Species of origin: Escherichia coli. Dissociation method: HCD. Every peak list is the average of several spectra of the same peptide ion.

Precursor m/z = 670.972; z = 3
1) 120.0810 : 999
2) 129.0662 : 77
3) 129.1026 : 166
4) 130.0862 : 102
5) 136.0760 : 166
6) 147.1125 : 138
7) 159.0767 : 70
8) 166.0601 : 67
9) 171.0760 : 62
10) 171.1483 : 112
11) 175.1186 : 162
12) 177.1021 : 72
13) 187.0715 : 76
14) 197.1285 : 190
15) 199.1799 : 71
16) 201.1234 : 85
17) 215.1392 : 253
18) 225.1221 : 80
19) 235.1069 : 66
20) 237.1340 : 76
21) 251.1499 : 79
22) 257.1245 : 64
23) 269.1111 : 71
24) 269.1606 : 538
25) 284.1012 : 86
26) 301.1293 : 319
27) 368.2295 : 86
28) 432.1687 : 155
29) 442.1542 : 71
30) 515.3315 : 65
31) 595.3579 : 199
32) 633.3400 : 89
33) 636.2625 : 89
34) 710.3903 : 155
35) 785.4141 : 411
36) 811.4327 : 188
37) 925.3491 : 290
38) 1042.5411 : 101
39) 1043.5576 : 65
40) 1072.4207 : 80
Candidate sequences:
1. YHMGFSSDFQTDGGLVHL, probability 0.99
Modifications: none; Theoretical neutral mass: 2009.8942 Da
Fragment annotation:
269.1606 y2
368.2295 y3
595.3579 y6
710.3903 y7
811.4327 y8
301.1293 b2
432.1687 b3
636.2625 b5
925.3491 b8
1072.4207 b9
251.1499 y2-H2O
235.1069 FS internal
237.1340 VH internal
269.1111 HM internal
120.0810 F immonium
136.0760 Y immonium